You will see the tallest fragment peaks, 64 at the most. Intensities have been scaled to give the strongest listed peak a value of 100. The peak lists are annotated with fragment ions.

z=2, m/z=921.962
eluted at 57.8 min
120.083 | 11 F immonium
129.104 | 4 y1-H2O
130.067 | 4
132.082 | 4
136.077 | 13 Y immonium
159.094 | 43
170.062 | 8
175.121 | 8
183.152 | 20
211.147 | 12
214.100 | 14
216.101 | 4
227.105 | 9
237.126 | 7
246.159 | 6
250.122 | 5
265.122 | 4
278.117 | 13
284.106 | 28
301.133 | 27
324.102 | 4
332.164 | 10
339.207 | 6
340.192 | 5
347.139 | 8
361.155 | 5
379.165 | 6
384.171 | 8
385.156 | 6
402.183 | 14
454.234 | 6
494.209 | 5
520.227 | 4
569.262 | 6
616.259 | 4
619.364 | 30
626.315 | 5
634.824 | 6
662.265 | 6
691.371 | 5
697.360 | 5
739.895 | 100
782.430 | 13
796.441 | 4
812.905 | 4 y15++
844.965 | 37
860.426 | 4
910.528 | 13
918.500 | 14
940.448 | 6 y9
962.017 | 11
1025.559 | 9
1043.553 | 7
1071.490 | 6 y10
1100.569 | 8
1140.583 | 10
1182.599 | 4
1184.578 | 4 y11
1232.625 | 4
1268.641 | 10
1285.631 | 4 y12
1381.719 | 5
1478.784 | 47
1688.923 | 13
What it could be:
1. AFPELTLMADANSAYTK - 90%
PTMs: none
Chemical formula: C82H127N19O27S
Share of listed intensity explained: 7%
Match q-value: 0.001
From protein: o-succinylbenzoate synthase (menC, A0AAW9K318)
Organism: Carnobacterium maltaromaticum

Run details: Sample conditions: material: bacterial cells; medium: meat simulation medium; time: exponential growth phase. The proteins had been digested by trypsin. Setup: Q Exactive HF-X, HCD.